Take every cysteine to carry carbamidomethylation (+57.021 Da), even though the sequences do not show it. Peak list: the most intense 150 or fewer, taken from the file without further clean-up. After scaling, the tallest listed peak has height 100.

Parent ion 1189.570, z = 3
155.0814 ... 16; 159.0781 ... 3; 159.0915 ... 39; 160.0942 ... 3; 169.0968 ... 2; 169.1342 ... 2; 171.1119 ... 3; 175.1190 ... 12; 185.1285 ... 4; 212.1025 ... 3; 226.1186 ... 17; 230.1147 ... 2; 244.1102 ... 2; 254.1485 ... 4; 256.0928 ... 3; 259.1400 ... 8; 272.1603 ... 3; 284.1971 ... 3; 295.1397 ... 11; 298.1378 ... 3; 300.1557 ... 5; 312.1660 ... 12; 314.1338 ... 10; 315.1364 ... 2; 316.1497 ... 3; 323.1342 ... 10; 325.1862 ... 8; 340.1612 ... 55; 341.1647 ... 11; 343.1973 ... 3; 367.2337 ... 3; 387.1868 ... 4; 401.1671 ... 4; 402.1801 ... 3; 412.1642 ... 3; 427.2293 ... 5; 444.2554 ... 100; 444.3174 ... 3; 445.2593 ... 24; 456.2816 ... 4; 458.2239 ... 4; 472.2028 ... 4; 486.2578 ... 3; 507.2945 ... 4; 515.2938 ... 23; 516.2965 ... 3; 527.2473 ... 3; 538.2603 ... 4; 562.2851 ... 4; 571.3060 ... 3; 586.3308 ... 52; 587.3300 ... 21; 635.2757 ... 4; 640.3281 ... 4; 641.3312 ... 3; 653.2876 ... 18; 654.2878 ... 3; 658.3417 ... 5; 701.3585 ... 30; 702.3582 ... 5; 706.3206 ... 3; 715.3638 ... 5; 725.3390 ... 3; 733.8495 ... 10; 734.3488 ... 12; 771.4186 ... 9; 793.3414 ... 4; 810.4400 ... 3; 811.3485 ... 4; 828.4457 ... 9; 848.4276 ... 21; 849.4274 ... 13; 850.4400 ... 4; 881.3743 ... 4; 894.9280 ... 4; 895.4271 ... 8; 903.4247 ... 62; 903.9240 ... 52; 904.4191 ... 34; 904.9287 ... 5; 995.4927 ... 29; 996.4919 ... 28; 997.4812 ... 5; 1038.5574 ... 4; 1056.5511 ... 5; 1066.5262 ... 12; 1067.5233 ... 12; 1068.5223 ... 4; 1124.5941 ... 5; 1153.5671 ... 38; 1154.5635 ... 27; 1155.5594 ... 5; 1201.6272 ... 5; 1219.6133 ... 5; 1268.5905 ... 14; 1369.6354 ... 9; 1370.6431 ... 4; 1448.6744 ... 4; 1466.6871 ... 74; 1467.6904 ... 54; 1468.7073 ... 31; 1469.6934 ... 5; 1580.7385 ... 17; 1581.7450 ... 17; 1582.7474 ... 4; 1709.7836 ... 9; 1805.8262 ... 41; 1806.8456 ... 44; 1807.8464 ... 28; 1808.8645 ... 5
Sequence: IASALDSLGIDYIEGGWPGANPTDSAFFDAAPATR
Certainty: confident
Share of listed intensity explained: 81% | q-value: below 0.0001 | Species: Ruegeria pomeroyi | Neutral mass: 3565.688 Da | Stretches of unproven order: I1-A2, I10-D11, I13-W17, P18-A20, P32-T34
Annotation:
- 155.0814: PG internal
- 159.0781: AS internal
- 159.0915: imm(W)
- 160.0942: imm(W) isotope
- 169.0968: AP internal
- 171.1119: LG internal
- 175.1190: y1
- 185.1285: b2
- 212.1025: NP internal
- 226.1186: PGA internal
- 230.1147: ASA internal
- 244.1102: GW internal
- 254.1485: b3-18
- 259.1400: y2-17
- 272.1603: b3
- 284.1971: LGI internal
- 298.1378: LDS-18 internal
- 300.1557: ALD internal
- 314.1338: PTD internal
- 315.1364: PTD internal isotope
- 316.1497: LDS internal
- 325.1862: b4-18
- 340.1612: PGAN internal
- 341.1647: PGAN internal isotope
- 343.1973: b4
- 387.1868: SALD internal
- 401.1671: PTDS internal
- 427.2293: y4-17
- 444.2554: y4
- 445.2593: y4 isotope
- 456.2816: b5
- 472.2028: PTDSA internal
- 515.2938: y5
- 516.2965: y5 isotope
- 538.2603: PGANPT internal
- 571.3060: b6
- 586.3308: y6
- 587.3300: y6 isotope
- 640.3281: b7-18
- 641.3312: b7-18 isotope
- 658.3417: b7
- 701.3585: y7
- 702.3582: y7 isotope
- 725.3390: y14-17^2+
- 733.8495: y14^2+
- 734.3488: y14^2+ isotope
- 771.4186: b8
- 810.4400: b9-18
- 828.4457: b9
- 848.4276: y8
- 849.4274: y8 isotope
- 903.4247: y18^2+
- 903.9240: y18^2+ isotope
- 904.4191: y18^2+ 2nd isotope
- 904.9287: y18^2+ 3rd isotope
- 995.4927: y9
- 996.4919: y9 isotope
- 1038.5574: b11-18
- 1056.5511: b11
- 1066.5262: y10
- 1067.5233: y10 isotope
- 1068.5223: y10 2nd isotope
- 1153.5671: y11
- 1154.5635: y11 isotope
- 1155.5594: y11 2nd isotope
- 1219.6133: b12
- 1268.5905: y12
- 1369.6354: y13
- 1370.6431: y13 isotope
- 1448.6744: y14-18
- 1466.6871: y14
- 1467.6904: y14 isotope
- 1580.7385: y15
- 1581.7450: y15 isotope
- 1582.7474: y15 2nd isotope
- 1805.8262: y18

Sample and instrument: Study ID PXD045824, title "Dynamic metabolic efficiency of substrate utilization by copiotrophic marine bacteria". Species in the dataset: Alteromonas macleodii and Ruegeria pomeroyi DSS-3. Recorded for this sample: strain: DSS-3; material: cells; medium: acetate. Protein cleavage by trypsin. Mass spectrometer used: Orbitrap Fusion.